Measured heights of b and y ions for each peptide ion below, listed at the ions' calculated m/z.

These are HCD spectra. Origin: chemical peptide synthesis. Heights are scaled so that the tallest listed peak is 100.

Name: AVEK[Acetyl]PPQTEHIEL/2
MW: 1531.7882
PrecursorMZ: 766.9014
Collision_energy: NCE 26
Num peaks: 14
171.11 5 b2
300.16 19 b3
470.26 19 b4
511.29 1 y4
532.27 13 y9++
567.31 2 b5
617.33 8 y10++
681.85 4 y11++
701.35 1 b12++
741.38 2 y6
966.49 7 y8
1063.54 100 y9
1233.65 4 y10
1362.69 3 y11

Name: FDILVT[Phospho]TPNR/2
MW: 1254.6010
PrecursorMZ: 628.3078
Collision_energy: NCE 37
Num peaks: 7
175.12 33 y1
263.10 100 b2
376.19 52 b3
386.21 43 y3
487.26 36 y4
880.43 6 y7
993.51 6 y8

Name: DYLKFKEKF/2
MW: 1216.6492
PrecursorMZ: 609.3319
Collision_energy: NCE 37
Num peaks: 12
166.09 46 y1
279.10 100 b2
294.18 44 y2
392.18 17 b3
423.22 20 y3
470.29 11 y7++
526.79 12 b8++
551.32 35 y4
667.34 11 b5
698.39 50 y5
826.48 56 y6
939.57 21 y7

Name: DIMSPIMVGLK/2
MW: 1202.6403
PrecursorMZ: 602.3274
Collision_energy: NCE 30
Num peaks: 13
147.11 3 y1
229.12 80 b2
317.22 14 y3
360.16 19 b3
379.24 39 y7++
416.29 12 y4
422.75 5 y8++
447.19 7 b4
547.33 12 y5
660.41 7 y6
757.46 90 y7
844.50 85 y8
975.54 100 y9

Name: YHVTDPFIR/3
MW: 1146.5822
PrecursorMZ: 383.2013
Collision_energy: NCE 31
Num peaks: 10
175.12 49 y1
266.67 29 y4++
288.20 80 y2
301.13 100 b2
400.20 37 b3
435.27 89 y3
501.25 10 b4
532.32 47 y4
616.27 29 b5
713.33 4 b6

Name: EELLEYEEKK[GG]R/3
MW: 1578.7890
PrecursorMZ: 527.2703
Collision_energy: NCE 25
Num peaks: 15
259.09 7 b2
337.70 2 y4++
372.18 2 b3
402.22 4 y5++
417.26 2 y2
483.75 37 y6++
545.35 2 y3
548.28 100 y7++
604.82 92 y8++
661.36 56 y9++
674.39 3 y4
725.88 5 y10++
803.44 2 y5
966.50 2 y6
1095.54 1 y7

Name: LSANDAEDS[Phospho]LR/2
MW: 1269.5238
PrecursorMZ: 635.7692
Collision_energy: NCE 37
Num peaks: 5
175.12 100 y1
201.12 40 b2
288.20 65 y2
770.31 35 y6
1070.42 20 y9